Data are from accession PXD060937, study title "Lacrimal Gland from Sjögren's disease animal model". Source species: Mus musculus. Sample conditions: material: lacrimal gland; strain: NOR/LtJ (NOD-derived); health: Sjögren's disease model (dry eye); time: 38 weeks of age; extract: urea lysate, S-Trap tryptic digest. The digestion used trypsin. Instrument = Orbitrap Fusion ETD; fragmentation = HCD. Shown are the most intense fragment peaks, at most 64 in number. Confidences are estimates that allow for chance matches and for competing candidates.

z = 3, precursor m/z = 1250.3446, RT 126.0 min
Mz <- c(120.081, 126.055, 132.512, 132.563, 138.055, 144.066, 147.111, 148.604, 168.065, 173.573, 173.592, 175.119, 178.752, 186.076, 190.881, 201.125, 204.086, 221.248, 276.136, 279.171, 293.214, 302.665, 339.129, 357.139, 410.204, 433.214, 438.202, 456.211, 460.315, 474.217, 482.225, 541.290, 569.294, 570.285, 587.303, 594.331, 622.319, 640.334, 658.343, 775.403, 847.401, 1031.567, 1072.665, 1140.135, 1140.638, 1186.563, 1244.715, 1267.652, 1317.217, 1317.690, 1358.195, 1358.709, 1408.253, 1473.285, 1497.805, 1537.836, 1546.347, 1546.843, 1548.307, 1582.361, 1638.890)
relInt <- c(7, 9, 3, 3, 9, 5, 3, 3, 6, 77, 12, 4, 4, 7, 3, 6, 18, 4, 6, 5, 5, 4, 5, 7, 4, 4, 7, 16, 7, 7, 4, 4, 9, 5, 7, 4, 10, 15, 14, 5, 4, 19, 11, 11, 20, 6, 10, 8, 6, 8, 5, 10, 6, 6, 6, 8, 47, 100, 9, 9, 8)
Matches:
#1 N[Deamidated]GTTVLAPPDVQQQYLSSIQHLLGDGLTELVTVIK [about even, 55%]
Precursor neutral mass: 3748.012 Da
Ions assigned: y28^2 13C = 1546.843 | y28^2 = 1546.347 | b5-18 = 456.211 | b7-18 = 640.334 | b7 = 658.343 | y10 = 1072.665 | y12 = 1244.715 | b26-18^2 = 1358.709 | b6-18 = 569.294 | y28-17^2 = 1537.836 | y4 = 460.315 | b5 = 474.217 | b6 = 587.303 | b4-18 = 357.139 | y27^2 = 1497.805 | b6-17 = 570.285 | y1 = 147.111